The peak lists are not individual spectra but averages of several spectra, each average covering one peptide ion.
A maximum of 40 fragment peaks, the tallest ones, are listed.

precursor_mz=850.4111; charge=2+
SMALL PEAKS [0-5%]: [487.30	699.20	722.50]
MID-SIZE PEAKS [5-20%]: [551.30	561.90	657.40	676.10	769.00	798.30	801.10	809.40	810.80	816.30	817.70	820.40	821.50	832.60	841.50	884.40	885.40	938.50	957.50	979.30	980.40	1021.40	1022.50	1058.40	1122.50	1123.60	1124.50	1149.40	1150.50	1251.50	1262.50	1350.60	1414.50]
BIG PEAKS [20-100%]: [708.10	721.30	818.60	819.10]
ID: VWYETHYGILM[+15.9949]GSK 99%
Modified residues: oxidation on M11 | Monoisotopic mass: 1698.8076 Da | Bonds covered: 9 of 13
What each peak is: 551.30 [y5]; 561.90 [y10^2]; 708.10 [y12^2]; 721.30 [y7]; 798.30 [b6-18]; 801.10 [y13^2]; 816.30 [b6]; 841.50 [precursor-18^2]; 884.40 [y8]; 885.40 [y8 M+1]; 979.30 [b7]; 980.40 [b7 M+1]; 1021.40 [y9]; 1022.50 [y9 M+1]; 1122.50 [y10]; 1123.60 [y10 M+1]; 1149.40 [b9]; 1150.50 [b9 M+1]; 1251.50 [y11]; 1262.50 [b10]; 1414.50 [y12]

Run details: Origin (species): Schizosaccharomyces pombe. The technique used to fragment the peptides was CID. Fragment m/z values are accurate only to about 0.5.